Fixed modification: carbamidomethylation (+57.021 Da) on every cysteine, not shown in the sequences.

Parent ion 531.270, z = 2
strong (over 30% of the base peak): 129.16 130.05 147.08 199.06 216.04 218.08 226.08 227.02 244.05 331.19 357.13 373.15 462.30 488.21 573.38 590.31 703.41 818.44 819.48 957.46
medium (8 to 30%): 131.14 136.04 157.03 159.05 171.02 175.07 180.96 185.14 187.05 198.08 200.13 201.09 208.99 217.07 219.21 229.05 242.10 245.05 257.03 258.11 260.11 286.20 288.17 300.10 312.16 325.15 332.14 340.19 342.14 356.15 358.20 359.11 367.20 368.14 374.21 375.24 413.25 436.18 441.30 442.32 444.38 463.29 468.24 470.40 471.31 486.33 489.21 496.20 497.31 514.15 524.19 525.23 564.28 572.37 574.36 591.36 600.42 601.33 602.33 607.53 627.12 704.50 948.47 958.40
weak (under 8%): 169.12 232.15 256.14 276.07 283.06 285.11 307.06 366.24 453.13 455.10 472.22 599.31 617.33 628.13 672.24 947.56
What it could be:
1. NEDLQMIAK (99%)
Formula: C44H76N12O16S; Theoretical neutral mass: 1060.5223 Da; Stretches of unproven order: none
Assignments: 218.08 y2; 216.04 a2; 147.08 y1; 462.30 y4; 818.44 y7; 129.16 y1-H2O; 226.08 b2-H2O; 244.05 b2; 703.41 y6; 331.19 y3; 590.31 y5; 819.48 y7 13C; 359.11 b3; 704.50 y6 13C; 591.36 y5 13C; 342.14 b3-NH3; 463.29 y4 13C; 947.56 y8; 472.22 b4; 455.10 b4-NH3

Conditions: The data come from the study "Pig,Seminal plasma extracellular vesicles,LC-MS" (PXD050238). The sample is from Sus scrofa domesticus. Conditions of this sample: strain: Yorkshire; material: seminal plasma extracellular vesicles; extract: ultracentrifugation-isolated vesicles, urea lysis, FASP trypsin digest. The peptides result from digestion with trypsin. Peptides were fragmented with HCD and the spectra were recorded on Orbitrap Fusion. MS2 resolution: low (0.5 m/z tolerance).